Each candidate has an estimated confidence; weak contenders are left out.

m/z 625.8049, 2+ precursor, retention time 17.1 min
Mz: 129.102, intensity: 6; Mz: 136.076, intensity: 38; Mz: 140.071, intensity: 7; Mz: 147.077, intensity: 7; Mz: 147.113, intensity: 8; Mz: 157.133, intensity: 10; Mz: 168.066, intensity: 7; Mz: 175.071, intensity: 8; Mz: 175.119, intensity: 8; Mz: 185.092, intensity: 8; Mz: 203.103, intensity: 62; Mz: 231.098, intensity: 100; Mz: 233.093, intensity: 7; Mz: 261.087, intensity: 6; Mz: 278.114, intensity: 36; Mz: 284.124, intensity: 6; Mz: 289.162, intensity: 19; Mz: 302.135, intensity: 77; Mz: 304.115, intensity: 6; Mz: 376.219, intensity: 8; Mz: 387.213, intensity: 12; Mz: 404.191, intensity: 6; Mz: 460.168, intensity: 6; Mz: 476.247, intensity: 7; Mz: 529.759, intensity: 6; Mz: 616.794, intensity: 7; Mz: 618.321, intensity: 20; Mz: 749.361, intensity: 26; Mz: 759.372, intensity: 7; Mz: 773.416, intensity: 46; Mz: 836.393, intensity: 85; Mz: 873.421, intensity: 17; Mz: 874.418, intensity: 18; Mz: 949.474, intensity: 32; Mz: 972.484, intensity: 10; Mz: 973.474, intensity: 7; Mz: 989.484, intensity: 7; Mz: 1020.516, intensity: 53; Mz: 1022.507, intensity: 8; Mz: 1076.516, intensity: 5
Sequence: TEALSMNQSAAK
Est. probability: 99%
Formula: C50H87N15O20S; Precursor mass error: -1.6 ppm; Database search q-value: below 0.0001; From protein: T-complex protein 1 subunit zeta (NEZAVI_LOCUS1937, A0A9P0E316); Residues: 17-28; Precursor neutral mass: 1249.595 Da
Peak assignments:
129.102 → y1-H2O
147.113 → y1
203.103 → a2
231.098 → b2
284.124 → b3-H2O
302.135 → b3
376.219 → y4
618.321 → y6
749.361 → y7
836.393 → y8
949.474 → y9
1020.516 → y10

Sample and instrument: The sample was obtained from Nezara viridula. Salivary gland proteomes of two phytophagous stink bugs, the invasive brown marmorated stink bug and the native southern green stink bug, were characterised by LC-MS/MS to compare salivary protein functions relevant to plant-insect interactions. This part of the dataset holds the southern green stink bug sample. Sample conditions: material: salivary glands; sex and stage: mature female; extract: soluble protein extract, trypsin digest. Peptides were produced with trypsin as the protease. Instrument for these spectra: Q Exactive Plus.